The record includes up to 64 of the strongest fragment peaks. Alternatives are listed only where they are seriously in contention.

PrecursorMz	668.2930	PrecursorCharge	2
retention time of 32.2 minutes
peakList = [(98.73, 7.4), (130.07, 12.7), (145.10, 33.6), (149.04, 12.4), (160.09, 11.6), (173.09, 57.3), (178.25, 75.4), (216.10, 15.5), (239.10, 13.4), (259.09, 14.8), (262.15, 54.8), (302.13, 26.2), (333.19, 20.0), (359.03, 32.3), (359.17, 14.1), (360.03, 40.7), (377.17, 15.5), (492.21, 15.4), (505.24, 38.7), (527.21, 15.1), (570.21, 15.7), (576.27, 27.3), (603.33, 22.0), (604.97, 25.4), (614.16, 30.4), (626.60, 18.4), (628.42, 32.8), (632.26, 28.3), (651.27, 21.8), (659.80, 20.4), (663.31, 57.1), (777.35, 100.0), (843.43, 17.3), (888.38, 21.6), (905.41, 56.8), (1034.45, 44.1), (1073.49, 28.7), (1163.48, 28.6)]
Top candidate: TAEEQNSASNER
How sure: 99%
Mods: none; Elemental formula: C50H82N18O25; Monoisotopic mass: 1334.5699 Da; Matched intensity: 45%; Bonds covered: 7 of 11; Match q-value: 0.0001; Order not shown by the fragments: T1-A2, S9-R12
Explained peaks:
a_2: 145.10
b_2: 173.09
int EE: 259.09
b_3: 302.13
y_4: 505.24
y_5: 576.27
y_6: 663.31
y_7: 777.35
y_8-NH3: 888.38
y_8: 905.41
y_9: 1034.45
y_10: 1163.48

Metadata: Sample details: organism: Saccharomyces cerevisiae. The peptides come from proteins digested with trypsin. Ion dissociation was performed by HCD.